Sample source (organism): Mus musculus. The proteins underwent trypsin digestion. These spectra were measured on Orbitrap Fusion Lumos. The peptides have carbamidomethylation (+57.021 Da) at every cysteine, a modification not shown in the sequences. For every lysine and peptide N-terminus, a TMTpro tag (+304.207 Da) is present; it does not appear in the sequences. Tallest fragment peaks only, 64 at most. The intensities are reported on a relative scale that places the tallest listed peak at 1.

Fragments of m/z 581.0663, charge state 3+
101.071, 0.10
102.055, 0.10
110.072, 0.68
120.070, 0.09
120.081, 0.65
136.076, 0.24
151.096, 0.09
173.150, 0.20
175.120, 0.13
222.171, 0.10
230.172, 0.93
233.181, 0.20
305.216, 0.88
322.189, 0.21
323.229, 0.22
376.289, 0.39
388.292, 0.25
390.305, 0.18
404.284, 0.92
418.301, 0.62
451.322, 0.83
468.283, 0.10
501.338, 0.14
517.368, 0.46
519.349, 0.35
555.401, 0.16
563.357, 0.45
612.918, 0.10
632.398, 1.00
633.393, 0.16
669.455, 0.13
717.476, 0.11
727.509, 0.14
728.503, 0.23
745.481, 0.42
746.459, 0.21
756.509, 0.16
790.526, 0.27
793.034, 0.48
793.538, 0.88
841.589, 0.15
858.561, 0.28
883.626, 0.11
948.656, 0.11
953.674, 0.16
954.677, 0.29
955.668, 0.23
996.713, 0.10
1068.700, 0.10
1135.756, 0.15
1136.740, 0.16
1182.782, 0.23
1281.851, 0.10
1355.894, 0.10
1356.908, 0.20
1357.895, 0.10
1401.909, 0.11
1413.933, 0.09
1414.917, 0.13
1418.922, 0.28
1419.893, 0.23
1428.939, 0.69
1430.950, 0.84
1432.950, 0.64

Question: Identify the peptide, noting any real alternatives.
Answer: VLDILKK
P(correct): 99%

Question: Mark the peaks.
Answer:
y1 451.322
y2 883.626
y3 996.713
y4++ 555.401
y5++ 612.918
y6++ 669.455
b1 404.284
b2 517.368
b3 632.398
b4 745.481
b5 858.561
a1 376.289
tag ion 305.216

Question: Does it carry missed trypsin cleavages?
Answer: 1 in total, after K6.

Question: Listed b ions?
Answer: b1, b2, b3, b4 and b5.

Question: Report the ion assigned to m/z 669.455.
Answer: The ion y6++ gives the peak at m/z 669.455; it corresponds to the last 6 residues (LDILKK), charge 2+.

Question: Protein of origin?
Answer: Ataxin-10 (Atxn10, P28658), residues 50 to 56; number of other genes with the same peptide: 1.